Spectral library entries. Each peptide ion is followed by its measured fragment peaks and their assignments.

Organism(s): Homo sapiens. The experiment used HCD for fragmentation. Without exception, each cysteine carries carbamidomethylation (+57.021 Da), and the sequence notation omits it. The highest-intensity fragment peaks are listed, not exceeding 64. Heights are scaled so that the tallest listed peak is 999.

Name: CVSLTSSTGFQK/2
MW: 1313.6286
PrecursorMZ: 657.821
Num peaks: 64
125.978 37
133.043 133 a1
141.102 100
142.069 37
147.113 44 y1
161.038 44
169.133 37
175.119 38
181.308 35
197.308 37
206.438 58
215.084 147
225.392 41
232.111 999 a2
233.132 94
247.566 37
256.311 39
258.145 82 y2-NH3
260.106 144 b2
261.127 73
275.171 47 y2
309.171 37
329.128 156 b3-H2O
332.165 41
332.552 36
347.138 220 b3
392.726 40
421.901 38
422.241 36 y3
461.949 62
479.262 82 y4
489.905 40
498.461 41
512.122 38
513.313 201
526.631 35
559.783 55
580.311 80 y5
625.082 42
656.142 36
667.343 99 y6
708.931 54
742.905 37
754.377 127 y7
781.199 39
784.434 102
830.222 41
846.412 41
855.419 172 y8
878.378 45
968.509 86 y9
989.808 43
1018.279 46
1019.517 46
1029.330 64
1032.943 40
1055.536 345 y10
1059.023 41
1081.281 44
1139.622 44
1147.789 41
1167.659 41
1184.045 57
1311.587 44
Chance of being right: 0.99

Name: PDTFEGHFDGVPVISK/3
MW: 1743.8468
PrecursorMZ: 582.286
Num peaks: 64
102.055 108 E immonium
110.072 560 H immonium
120.081 999 F immonium
129.102 479 y1-H2O
130.087 232 y1-NH3
136.076 547
147.113 434 y1
159.092 64
169.134 223 internal VP-CO
171.113 60
173.128 49 internal IS-CO
175.119 146
185.092 480 a2
195.088 60 internal GH
197.128 265 internal VP
201.123 125 internal IS
207.113 117
213.087 566 b2
216.134 212 y2-H2O
219.149 261
221.128 115
231.113 113
234.145 866 y2
235.108 119
247.144 107
310.212 67 internal PVI
314.134 63 b3
347.229 289 y3
378.670 123
392.666 149 b7++
433.210 51
475.775 357
543.350 541 y5
552.225 125 b10++
572.242 63
576.288 89 precursor-H2O+++
578.310 114 y11++
578.761 80
587.760 230
600.751 52
601.759 265 b11++
635.289 158
642.831 59 y12++
650.286 156 b12++
687.281 50
687.347 213
688.328 181
692.803 175
699.438 113 y7
716.368 115 y13++
749.345 280
766.892 260 y14++
789.381 65
814.468 284 y8
815.401 104 y15-H2O++
822.882 121
824.400 295 y15++
889.388 97
961.532 226 y9
1103.447 119 b10
1105.463 298
1202.515 346 b11
1301.579 110
1398.633 53 b13
Chance of being right: 0.90

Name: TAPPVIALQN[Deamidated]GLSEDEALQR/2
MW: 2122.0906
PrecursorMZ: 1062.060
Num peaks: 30
294.184 103 internal PPV
379.273 15
407.269 89 internal PPVI
478.307 55 internal PPVIA
487.300 10 y4
561.345 13 b6-H2O
579.352 51 b6
591.395 36
616.348 41 y5
650.393 34 b7
719.453 38
731.375 14 y6
745.474 13 b8-H2O
763.477 14 b8
834.475 55
891.518 10 b9
927.490 10 y17++
928.003 13
947.456 35 y8
967.023 15 y18-H2O++
967.516 56 y18-NH3++
976.019 999 y18++
1117.555 102 y10
1232.583 125 y11
1343.656 51
1360.634 75 y12
1473.750 98 y13
1544.760 87 y14
1634.532 10
1657.878 34 y15
Chance of being right: 0.99

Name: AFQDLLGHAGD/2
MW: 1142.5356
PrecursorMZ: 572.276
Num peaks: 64
120.081 843 F immonium
134.045 94 y1
136.076 159
175.119 65
191.066 63 y2
191.118 995 a2
195.088 222 internal GH
209.104 78 internal HA
219.113 450 b2
221.129 956
226.082 51
227.066 35
233.128 52
244.093 182 y3-H2O
245.077 83
249.123 250
262.104 82 y3
266.125 143 internal GHA
276.135 157 y6-H2O++
300.156 83
308.172 70 internal LGH
340.149 68
342.204 52 internal DLL
347.171 121 b3
357.178 35 internal QDL
358.163 55
364.151 130
379.209 187 internal LGHA
391.161 83 internal FQD
399.162 251 y4
413.241 69
421.147 161
425.242 35
438.174 56 y5-H2O
445.163 65
454.219 94 y9-H2O++
456.185 999 y5
462.201 197 b4
465.200 83
466.248 186
489.682 53
493.193 117
530.264 71
536.283 92
537.278 594
547.290 81 a5
569.268 615 y6
575.284 163 b5
607.320 144
647.318 96
650.364 287
664.344 76 y7-H2O
677.231 63
682.353 284 y7
688.366 92 b6
735.380 56
779.404 184
797.380 627 y8
881.316 53
882.450 56 b8
894.433 690
907.429 81 y9-H2O
908.414 461 y9-NH3
925.437 236 y9
Chance of being right: 0.99

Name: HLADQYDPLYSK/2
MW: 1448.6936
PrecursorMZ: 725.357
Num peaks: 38
110.072 177 H immonium
124.871 24
129.102 66 y1-H2O
132.171 32
136.076 112 Y immonium
147.113 39 y1
171.480 29
173.129 47
223.156 360 a2
233.465 40
234.145 248 y2
251.151 932 b2
294.951 164
304.178 46 b3-H2O
322.191 60 b3
397.209 201 y3
402.391 91
437.216 89 b4
468.448 63
470.711 87 b8++
472.380 62
565.279 49 b5
607.348 999 y5
611.306 73
611.804 73
690.251 61
706.340 74
716.355 218 precursor-H2O++
843.367 753 b7
885.433 75 y7
1013.491 72 y8
1053.492 162 b9
1199.560 781 y10
1200.548 471
1201.572 181
1216.545 135 b10
1217.529 59
1313.665 98
Chance of being right: 0.99

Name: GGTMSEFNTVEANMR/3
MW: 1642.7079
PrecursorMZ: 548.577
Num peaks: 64
120.081 104 F immonium
129.103 17
133.087 42
136.076 18
158.093 18 y1-NH3
170.093 58
171.077 21
173.129 31 internal TV-CO
175.120 76 y1
177.113 20
188.104 24 a3
189.087 27 internal SE-CO
198.088 55 b3-H2O
201.124 23 internal TV
205.105 27
216.099 124 b3
217.082 55 internal SE
229.119 18 internal VE
253.130 76
262.119 32 internal FN
269.125 20
271.142 34
289.133 24 y2-NH3
297.120 24 internal EAN-H2O
306.160 34 y2
315.132 18 internal EAN
329.129 27 b4-H2O
345.157 25 internal FNT-H2O
351.205 27
363.167 21 internal FNT
364.150 18 internal SEF
403.176 44 y3-NH3
416.161 19 b5-H2O
420.204 69 y3
423.695 17
431.179 25
445.178 39
454.186 23
458.719 21 y8-H2O++
474.209 25 y4-NH3
480.718 21
491.241 277 y4
527.193 24
531.300 25
545.204 52 b6-H2O
561.233 25
579.244 20
602.274 73 y5-H2O
603.267 40
620.284 999 y5
674.262 19
692.272 57 b7-H2O
710.288 17 b7
719.353 197 y6
802.394 17 y7-H2O
806.316 29 b8-H2O
820.401 81 y7
889.349 42
907.363 51 b9-H2O
916.432 43 y8-H2O
925.371 19 b9
934.441 37 y8
1063.498 18 y9-H2O
1064.487 17 y9-NH3
Chance of being right: 0.99